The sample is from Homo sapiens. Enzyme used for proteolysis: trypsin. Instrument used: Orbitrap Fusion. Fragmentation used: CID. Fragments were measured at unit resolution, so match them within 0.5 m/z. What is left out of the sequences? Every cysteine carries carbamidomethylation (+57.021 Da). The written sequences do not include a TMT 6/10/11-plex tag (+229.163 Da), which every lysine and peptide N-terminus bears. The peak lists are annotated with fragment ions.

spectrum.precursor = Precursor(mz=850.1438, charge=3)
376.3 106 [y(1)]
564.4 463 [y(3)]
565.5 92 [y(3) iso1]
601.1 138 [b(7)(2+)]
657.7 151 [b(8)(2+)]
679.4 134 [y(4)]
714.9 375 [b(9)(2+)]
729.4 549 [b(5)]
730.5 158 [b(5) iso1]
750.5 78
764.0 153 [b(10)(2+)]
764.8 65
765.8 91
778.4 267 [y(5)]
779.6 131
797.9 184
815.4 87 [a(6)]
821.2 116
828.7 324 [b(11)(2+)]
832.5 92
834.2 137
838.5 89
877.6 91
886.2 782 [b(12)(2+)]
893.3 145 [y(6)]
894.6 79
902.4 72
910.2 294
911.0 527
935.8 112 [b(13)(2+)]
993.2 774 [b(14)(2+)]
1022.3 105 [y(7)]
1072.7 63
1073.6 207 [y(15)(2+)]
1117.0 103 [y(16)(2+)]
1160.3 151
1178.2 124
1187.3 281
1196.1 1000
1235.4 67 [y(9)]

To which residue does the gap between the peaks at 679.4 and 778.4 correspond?
Measured gap 99.0 versus residue mass 99.1: a match to valine (V).

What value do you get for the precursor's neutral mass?
The calculation (m/z − 1.00728) × 3 returns 2547.410 Da.

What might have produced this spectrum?
SSPLDNKLNVEDVDSTK, high

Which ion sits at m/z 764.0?
Identity of m/z 764.0: b(10)(2+) - the first 10 residues (SSPLDNKLNV), charge 2+.

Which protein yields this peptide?
Secretogranin-3 (SCG3, Q8WXD2), residues 96 to 112.

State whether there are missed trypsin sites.
Count: 1. Location: after K7.